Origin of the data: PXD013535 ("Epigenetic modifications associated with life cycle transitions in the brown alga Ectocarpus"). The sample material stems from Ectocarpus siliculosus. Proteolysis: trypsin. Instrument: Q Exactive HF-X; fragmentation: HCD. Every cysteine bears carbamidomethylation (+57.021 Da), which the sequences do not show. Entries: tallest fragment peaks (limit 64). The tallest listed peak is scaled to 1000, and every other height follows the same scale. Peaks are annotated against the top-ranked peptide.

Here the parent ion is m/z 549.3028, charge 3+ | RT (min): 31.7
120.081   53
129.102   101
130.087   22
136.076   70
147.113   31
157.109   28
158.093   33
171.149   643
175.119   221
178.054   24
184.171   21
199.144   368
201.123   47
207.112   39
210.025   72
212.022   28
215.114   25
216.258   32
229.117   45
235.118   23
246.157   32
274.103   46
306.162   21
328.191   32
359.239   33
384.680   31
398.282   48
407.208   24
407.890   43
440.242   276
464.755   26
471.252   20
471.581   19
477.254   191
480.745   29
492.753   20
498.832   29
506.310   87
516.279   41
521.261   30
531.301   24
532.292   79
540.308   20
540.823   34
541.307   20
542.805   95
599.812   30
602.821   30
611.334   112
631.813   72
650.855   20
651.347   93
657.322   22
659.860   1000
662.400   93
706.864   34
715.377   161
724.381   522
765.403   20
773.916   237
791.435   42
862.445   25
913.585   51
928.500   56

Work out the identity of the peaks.
| m/z | ion |
|---|---|
| 175.119 | y1 |
| 246.157 | y2 |
| 359.239 | y3 |
| 506.310 | y4 |
| 662.400 | y6 |
| 791.435 | y7 |
| 928.500 | y8 |
| 464.755 | y8^2 |
| 542.805 | y9^2 |
| 611.334 | y10^2 |
| 659.860 | y11^2 |
| 440.242 | y11^3 |
| 724.381 | y12^2 |
| 773.916 | y13^2 |
| 516.279 | y13^3 |
| 199.144 | b2 |
| 328.191 | b3 |
| 492.753 | b8^2 |
| 521.261 | b9^2 |
| 157.109 | y1-H2O |
| 158.093 | y1-NH3 |
| 602.821 | y10-NH3^2 |
| 650.855 | y11-H2O^2 |
| 651.347 | y11-NH3^2 |
| 715.377 | y12-H2O^2 |
| 765.403 | y13-NH3^2 |
| 171.149 | a2 |
| 201.123 | internal-VE-CO |
| 229.117 | internal-VE |
| 235.118 | internal-PH |
| 657.322 | internal-PHRHE |
| 120.081 | imm(F) |

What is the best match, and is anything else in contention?
VVEPHRHEGVFIAR - 0.99